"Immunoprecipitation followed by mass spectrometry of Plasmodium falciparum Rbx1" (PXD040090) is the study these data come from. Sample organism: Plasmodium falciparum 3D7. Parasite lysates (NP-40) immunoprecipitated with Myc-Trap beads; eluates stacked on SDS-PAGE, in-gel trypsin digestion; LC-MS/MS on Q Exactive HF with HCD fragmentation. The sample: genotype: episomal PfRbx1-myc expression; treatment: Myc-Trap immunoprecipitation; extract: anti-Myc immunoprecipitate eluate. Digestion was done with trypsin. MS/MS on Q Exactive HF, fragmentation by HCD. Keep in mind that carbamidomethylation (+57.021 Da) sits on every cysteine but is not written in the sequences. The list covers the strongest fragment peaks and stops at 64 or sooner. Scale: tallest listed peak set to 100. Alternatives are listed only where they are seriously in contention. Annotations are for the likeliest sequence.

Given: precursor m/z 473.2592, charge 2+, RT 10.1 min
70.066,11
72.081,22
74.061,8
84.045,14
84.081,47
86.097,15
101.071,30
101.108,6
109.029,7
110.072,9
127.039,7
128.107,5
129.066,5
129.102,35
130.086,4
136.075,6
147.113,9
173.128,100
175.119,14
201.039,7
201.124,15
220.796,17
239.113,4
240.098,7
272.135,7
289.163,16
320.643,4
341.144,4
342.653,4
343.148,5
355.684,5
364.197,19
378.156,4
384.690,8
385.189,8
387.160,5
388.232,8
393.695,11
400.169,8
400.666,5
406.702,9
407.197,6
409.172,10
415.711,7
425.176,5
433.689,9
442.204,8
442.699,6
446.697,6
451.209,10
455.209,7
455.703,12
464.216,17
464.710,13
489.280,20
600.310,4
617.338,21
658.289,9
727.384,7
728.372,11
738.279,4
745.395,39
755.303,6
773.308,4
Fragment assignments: immonium V (72.081), a1 (74.061), immonium Q-17 (84.045), immonium Q (101.071), a2 (173.128), y1 (175.119), b2 (201.124), y2-17 (272.135), y2 (289.163), y6-18^2 (364.197), y3 (388.232), y4 (489.280), y5-17 (600.310), y5 (617.338), y6-18 (727.384), y6-17 (728.372), y6 (745.395)
Plausible peptides:
1. TVQQTVNR | 99%
Monoisotopic mass: 944.5039 Da
Mass error: -0.1 ppm
Share of listed intensity explained: 46%
Backbone bonds with an ion: 6 of 7
Source protein: Nucleosome assembly protein (PF3D7_1203700, Q8I608)
Protein positions: 215-222
Protein's organism: Plasmodium falciparum
Residues whose order the peaks leave open: T1-V2